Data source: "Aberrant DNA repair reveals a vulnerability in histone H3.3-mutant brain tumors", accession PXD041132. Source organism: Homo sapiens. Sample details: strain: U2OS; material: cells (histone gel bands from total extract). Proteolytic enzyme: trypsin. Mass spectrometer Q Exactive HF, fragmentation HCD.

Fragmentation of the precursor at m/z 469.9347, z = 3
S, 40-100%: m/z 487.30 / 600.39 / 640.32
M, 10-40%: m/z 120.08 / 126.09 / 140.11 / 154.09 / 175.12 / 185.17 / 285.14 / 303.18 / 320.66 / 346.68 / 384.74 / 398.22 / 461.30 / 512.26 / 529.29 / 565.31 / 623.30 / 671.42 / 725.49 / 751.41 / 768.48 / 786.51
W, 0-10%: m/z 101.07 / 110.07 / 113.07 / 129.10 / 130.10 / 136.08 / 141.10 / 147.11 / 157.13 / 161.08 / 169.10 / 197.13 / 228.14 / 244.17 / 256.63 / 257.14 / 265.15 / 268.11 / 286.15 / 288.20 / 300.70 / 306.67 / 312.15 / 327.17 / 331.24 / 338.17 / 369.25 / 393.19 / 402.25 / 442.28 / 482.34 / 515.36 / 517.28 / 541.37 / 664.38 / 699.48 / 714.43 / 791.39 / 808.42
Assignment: FHINQPALK[+56.0262]QR
How sure: fairly confident
Modified residues: propionylation on K9; Elemental formula: C64H102N20O16; Theoretical neutral mass: 1406.7783 Da; Precursor error: +2.8 ppm; Measured neutral mass: 1406.782 Da
Peak identities:
101.07  immonium Q
110.07  immonium H
120.08  immonium F
141.10  internal-PA-CO
169.10  internal-PA
175.12  y1
228.14  internal-IN
256.63  b4++
257.14  a2
285.14  b2
286.15  y2-NH3
300.70  y4++
303.18  y2
312.15  b5-NH3++
320.66  b5++
369.25  internal-ALK[+56.0262]
384.74  y6++
398.22  b3
487.30  y3
512.26  b4
600.39  y4
623.30  b5-NH3
640.32  b5
671.42  y5
768.48  y6
791.39  b7-NH3
808.42  b7